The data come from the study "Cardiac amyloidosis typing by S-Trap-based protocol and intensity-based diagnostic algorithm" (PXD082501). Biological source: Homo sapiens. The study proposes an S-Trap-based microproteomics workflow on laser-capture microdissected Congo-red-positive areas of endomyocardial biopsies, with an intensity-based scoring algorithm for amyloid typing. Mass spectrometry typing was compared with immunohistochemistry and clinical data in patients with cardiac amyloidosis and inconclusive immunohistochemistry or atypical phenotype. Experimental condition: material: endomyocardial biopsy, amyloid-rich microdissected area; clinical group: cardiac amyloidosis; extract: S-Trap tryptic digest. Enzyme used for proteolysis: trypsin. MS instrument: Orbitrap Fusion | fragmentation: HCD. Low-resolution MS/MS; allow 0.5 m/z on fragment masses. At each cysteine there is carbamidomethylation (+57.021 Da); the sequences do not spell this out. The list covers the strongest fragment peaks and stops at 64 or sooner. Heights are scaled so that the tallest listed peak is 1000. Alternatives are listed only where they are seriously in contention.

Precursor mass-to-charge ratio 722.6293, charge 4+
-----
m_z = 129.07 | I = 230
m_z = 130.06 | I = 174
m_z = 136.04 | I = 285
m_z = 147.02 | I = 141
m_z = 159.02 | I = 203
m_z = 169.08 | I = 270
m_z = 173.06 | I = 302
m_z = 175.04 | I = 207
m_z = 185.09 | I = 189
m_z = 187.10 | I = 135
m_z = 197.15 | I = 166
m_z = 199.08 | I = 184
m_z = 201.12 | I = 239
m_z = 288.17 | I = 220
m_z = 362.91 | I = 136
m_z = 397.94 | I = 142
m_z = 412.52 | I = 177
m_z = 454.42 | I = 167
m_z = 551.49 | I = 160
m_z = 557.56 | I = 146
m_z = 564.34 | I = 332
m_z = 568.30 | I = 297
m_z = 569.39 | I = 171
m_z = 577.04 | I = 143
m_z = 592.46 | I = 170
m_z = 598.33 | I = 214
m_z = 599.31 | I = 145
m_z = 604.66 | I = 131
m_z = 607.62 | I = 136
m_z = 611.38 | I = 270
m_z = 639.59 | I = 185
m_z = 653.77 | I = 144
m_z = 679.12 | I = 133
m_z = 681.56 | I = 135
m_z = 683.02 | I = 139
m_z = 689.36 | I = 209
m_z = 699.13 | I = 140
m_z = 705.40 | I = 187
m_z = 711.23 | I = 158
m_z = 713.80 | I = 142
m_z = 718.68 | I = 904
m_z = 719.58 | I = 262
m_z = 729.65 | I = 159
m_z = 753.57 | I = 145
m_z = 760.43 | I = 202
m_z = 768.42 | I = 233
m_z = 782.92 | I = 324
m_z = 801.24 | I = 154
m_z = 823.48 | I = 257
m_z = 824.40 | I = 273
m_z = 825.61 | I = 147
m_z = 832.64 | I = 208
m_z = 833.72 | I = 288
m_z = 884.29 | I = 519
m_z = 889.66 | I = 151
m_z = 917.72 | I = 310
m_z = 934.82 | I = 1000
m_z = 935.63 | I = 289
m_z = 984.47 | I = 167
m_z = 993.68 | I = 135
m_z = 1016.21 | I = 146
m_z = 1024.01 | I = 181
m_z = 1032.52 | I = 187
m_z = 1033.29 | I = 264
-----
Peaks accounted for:
y1: 175.04
y14²⁺: 833.72
y15²⁺: 884.29
y16²⁺: 934.82
y17²⁺: 984.47
y18²⁺: 1032.52
b9: 824.40
y13²⁺ or y22³⁺: 782.92
Call: AHN[Deamidated]M[Oxidation]AGPGAPVTTTEPVTVQEILQRPR (confidence 0.25); alternatively AHNM[Oxidation]AGPGAPVTTTEPVTVQEILQRPR selected as M+1 (confidence 0.15); alternatively AHN[Deamidated]MAGP[Oxidation]GAPVTTTEPVTVQEILQRPR (confidence 0.15); alternatively AHNM[Oxidation]AGPGAPVTTTEPVTVQEILQ[Deamidated]RPR (confidence 0.05)